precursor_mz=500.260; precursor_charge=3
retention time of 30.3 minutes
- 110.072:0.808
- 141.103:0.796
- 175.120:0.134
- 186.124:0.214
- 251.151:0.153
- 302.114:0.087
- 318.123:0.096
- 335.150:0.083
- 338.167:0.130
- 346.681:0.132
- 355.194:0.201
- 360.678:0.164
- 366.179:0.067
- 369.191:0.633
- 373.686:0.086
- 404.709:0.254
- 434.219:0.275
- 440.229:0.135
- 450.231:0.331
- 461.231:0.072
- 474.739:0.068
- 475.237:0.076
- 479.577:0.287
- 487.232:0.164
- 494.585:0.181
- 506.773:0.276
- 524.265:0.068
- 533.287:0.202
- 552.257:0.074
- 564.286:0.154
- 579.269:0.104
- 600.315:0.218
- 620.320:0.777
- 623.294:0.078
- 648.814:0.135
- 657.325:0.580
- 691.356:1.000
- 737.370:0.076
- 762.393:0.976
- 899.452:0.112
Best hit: [Carbamidomethyl]-KWDLHAASVVC[Carbamidomethyl]R, fair; or K[Carbamidomethyl]WDLHAASVVC[Carbamidomethyl]R, speculative
The fragments leave the site open.
Protein match: Lysyl oxidase homolog 3 (LOXL3, P58215)
Residues: 335-346
Taxon: Homo sapiens
Observed mass: 1497.758 Da
Annotation, taking the likeliest candidate: [(110.072, "imm H"), (175.120, "y1"), (186.124, "b1"), (251.151, "internal-LH"), (302.114, "internal-WD"), (318.123, "y2-NH3"), (335.150, "y2"), (360.678, "b5-NH3++"), (366.179, "internal-DLH"), (369.191, "b5++"), (404.709, "b6++"), (434.219, "y3"), (440.229, "b7++"), (450.231, "y8++"), (474.739, "b8-H2O++"), (475.237, "b8-H2O++ 13C"), (487.232, "b3"), (494.585, "prec-NH3+++"), (506.773, "y9++"), (533.287, "y4"), (552.257, "internal-WDLH"), (564.286, "y10++"), (600.315, "b4"), (620.320, "y5"), (648.814, "y11-NH3++"), (657.325, "y11++"), (691.356, "y6"), (737.370, "b5"), (762.393, "y7"), (899.452, "y8")]

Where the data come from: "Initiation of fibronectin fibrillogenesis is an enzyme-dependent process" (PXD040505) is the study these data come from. The sample was obtained from Homo sapiens. Proteins were subjected to digestion with trypsin. For these spectra the fragmentation method was HCD.